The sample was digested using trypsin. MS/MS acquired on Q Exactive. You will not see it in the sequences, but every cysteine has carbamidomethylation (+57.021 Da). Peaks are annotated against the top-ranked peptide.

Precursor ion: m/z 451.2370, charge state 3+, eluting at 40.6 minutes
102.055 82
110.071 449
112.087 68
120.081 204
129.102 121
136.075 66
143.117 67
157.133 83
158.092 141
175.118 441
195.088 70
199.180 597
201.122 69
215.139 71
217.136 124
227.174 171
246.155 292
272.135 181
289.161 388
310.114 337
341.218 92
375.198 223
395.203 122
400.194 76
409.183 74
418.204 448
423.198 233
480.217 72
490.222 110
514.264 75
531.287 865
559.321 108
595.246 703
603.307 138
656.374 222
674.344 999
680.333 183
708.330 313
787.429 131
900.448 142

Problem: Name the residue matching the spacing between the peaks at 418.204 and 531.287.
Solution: The interval measures 113.083 and matches leucine or isoleucine (L/I), residue mass 113.084.

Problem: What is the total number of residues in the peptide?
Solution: 12 residues in total.

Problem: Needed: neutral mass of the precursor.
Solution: Mass (neutral) 1350.689 Da, computed as (m/z − 1.00728) × 3.

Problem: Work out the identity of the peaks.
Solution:
ion	m/z
Imm-E	102.055
Imm-H	110.071
Imm-R-NH3	112.087
y1-NH3	158.092
y1	175.118
int. HG	195.088
y2-NH3	272.135
y2	289.161
int. HGD	310.114
a4	395.203
y3-H2O	400.194
int. VHGD	409.183
y3	418.204
b4	423.198
b5	480.217
y4-NH3	514.264
y4	531.287
b6	595.246
a7	680.333
b7	708.330

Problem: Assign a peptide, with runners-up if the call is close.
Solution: DAVHGDIIIENR
Estimated confidence: 0.99
Probable co-eluting peptide: IIALDEAR, charge 2, m/z 450.76; its peaks: b2 227.174, y2 246.155, y3 375.198, y4 490.222, y5 603.307, y6 674.344, y7 787.429